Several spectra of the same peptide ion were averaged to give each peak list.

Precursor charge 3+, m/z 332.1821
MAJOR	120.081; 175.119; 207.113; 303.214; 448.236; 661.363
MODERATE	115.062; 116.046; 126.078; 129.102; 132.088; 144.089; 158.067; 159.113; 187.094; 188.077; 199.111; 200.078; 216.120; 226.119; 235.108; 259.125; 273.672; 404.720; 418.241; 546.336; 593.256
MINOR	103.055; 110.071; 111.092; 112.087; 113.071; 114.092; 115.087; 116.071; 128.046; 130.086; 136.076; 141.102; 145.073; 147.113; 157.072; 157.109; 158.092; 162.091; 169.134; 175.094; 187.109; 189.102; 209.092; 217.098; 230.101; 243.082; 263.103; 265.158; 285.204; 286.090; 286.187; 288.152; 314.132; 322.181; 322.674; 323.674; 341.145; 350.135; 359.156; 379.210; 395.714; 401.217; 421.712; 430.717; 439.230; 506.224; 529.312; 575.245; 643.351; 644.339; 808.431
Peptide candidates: {"VSFDKDKR": "99%"}
Mods: none
Chemical formula: C43H71N13O14
Share of listed intensity explained: 56%
Source protein: Chaperone protein HtpG (htpG, P0A6Z3)
Residues: 67-74
Order taken from the database: none
Ion assignments:
m/z 112.09: imm R-NH3
m/z 120.08: imm F
m/z 157.11: y1-H2O
m/z 158.09: y1-NH3
m/z 159.11: a2
m/z 175.12: y1
m/z 187.11: b2
m/z 207.11: internal SF-CO
m/z 217.10: internal SF-H2O
m/z 235.11: internal SF
m/z 263.10: internal FD
m/z 265.16: y4-NH3++
m/z 273.67: y4++
m/z 285.20: y2-H2O
m/z 286.19: y2-NH3
m/z 303.21: y2
m/z 322.18: y5-H2O++
m/z 322.67: y5-NH3++
m/z 350.14: internal SFD
m/z 359.16: internal DKD
m/z 395.71: y6-H2O++
m/z 401.22: y3-NH3
m/z 404.72: y6++
m/z 418.24: y3
m/z 439.23: y7-H2O++
m/z 448.24: y7++
m/z 506.22: internal FDKD
m/z 529.31: y4-NH3
m/z 546.34: y4
m/z 643.35: y5-H2O
m/z 644.34: y5-NH3
m/z 661.36: y5
m/z 808.43: y6

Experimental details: The specimen is from Escherichia coli. Spectra were acquired by HCD fragmentation.